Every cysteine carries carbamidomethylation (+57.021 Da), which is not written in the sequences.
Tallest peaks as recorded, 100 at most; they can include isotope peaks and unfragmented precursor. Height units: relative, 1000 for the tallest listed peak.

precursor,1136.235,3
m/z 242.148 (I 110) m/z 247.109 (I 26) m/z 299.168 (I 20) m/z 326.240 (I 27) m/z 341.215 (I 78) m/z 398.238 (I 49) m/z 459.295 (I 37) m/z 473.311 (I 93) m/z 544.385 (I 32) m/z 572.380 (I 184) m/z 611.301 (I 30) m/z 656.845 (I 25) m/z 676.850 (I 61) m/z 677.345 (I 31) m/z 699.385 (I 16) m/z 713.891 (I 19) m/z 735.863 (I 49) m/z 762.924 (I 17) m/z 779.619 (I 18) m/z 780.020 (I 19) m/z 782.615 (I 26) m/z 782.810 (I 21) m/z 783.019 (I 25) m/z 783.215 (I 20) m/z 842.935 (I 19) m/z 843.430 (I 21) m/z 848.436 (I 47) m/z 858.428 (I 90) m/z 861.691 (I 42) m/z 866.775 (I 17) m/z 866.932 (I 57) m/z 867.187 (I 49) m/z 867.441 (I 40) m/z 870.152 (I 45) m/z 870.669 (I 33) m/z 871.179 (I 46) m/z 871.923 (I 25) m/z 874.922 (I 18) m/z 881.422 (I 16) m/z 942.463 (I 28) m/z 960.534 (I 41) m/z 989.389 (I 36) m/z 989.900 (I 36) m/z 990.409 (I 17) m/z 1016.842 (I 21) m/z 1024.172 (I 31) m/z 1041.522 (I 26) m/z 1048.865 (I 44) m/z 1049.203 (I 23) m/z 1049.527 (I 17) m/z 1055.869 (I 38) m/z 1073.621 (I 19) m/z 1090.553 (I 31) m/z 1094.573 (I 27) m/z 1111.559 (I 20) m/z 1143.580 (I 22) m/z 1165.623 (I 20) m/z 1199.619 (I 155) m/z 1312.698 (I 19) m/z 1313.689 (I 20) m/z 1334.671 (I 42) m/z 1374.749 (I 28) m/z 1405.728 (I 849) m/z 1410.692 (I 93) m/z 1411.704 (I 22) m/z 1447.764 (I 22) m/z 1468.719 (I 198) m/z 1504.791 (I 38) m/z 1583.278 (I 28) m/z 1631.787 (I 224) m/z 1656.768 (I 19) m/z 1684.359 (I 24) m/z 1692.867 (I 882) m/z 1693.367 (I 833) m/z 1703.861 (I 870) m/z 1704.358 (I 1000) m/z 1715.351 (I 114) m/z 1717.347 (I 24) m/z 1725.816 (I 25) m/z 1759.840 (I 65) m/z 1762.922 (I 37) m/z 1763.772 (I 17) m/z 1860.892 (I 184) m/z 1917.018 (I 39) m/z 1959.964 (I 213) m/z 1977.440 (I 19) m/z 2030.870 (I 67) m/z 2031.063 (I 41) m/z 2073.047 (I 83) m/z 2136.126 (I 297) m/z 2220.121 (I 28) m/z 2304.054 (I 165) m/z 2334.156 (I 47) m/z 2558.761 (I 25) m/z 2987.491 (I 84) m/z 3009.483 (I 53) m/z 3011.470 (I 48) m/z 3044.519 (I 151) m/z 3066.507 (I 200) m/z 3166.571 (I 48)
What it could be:
- GAIVGPDISQLNFIVTQYGPDPLEKPEETKE plus a sodium ion in place of a proton (+21.982 Da), site not determined	40%
Precursor neutral mass: 3405.683 Da
Marked peaks: 242.148 is b3, 341.215 is b4, 398.238 is b5, 871.923 is y15-NH3^2, 942.463 is b10-H2O, 1055.869 is y28^3, 1199.619 is y10, 1334.671 is b13, 1447.764 is b14, 1468.719 is y13, 1583.278 is y28^2, 1631.787 is y14, 1703.861 is p^2, 1704.358 is p^2 13C, 1759.840 is y15, 1860.892 is y16, 1959.964 is y17, 2073.047 is y18, 2220.121 is y19, 2334.156 is y20, 3009.483 is y26, 3066.507 is y27

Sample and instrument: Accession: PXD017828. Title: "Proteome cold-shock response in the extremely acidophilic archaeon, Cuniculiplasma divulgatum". Sample: Cuniculiplasma divulgatum. Digested with trypsin.